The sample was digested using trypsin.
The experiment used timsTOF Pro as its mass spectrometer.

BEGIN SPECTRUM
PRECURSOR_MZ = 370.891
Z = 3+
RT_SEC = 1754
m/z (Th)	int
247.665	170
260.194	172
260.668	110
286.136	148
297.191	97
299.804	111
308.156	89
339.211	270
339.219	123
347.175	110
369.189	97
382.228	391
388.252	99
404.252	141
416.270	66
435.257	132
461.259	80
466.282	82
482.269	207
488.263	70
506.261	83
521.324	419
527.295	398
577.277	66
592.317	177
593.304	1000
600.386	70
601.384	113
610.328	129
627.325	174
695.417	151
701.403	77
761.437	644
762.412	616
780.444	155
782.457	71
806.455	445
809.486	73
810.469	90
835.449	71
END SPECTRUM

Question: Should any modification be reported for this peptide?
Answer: None to report.

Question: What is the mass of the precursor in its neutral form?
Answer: The expression (m/z − 1.00728) × 3 evaluates to 1109.651 Da.

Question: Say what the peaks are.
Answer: [(260.19, "y2 +LK"), (388.25, "y4 +GA"), (435.26, "y8^2"), (610.33, "b5"), (780.44, "b7 +LG"), (695.42, "y7-H2O"), (592.32, "b5-H2O"), (593.30, "b5-NH3"), (762.41, "b7-H2O"), (286.14, "int(DLG)"), (482.27, "int(LRPD)")]

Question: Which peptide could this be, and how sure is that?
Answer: QLRPDLGALK (confidence 98%)